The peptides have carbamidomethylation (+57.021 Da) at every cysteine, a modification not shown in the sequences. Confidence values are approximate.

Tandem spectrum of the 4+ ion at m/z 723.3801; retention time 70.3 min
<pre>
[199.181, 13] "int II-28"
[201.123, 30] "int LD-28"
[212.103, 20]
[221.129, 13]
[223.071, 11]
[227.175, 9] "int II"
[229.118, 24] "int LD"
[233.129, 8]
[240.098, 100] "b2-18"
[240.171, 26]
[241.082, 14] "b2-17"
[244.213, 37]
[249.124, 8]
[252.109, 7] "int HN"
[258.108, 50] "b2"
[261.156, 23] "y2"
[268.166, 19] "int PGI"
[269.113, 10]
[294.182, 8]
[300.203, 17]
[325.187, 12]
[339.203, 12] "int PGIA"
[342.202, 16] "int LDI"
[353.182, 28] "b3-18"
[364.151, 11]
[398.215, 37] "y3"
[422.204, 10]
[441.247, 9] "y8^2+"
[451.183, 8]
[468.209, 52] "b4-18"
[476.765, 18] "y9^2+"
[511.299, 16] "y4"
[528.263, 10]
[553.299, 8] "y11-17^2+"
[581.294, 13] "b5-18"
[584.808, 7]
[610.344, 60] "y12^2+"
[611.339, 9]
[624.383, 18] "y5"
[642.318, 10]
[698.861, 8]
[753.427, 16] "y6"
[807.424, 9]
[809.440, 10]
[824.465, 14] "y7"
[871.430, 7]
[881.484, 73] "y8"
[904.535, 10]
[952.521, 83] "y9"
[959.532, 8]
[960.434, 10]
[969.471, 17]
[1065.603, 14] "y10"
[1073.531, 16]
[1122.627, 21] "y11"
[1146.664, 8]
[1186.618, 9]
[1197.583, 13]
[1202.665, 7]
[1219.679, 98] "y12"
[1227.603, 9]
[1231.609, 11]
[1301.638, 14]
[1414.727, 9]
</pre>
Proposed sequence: EQLDIILRPDEM(+15.99)TTPGIAGAELLHNK - 90%
PTMs: oxidation on M12 | Molecular formula: C125H208N34O42S | Theoretical neutral mass: 2889.4906 Da | Mass error: +0.2 ppm | Cleavages seen: 12 of 25 | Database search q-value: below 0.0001 | Observed mass: 2889.491 Da

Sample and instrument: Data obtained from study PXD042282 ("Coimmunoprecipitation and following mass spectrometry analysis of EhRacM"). The sample was prepared from Entamoeba histolytica HM-1:IMSS. The sample: strain: HM-1:IMSS; material: trophozoites; genotype: empty vector (pEhEx-HA mock); treatment: DSP crosslinking; medium: BIS medium; extract: anti-HA co-immunoprecipitation eluate. Enzyme used for proteolysis: trypsin. Instrument = Orbitrap Fusion Lumos.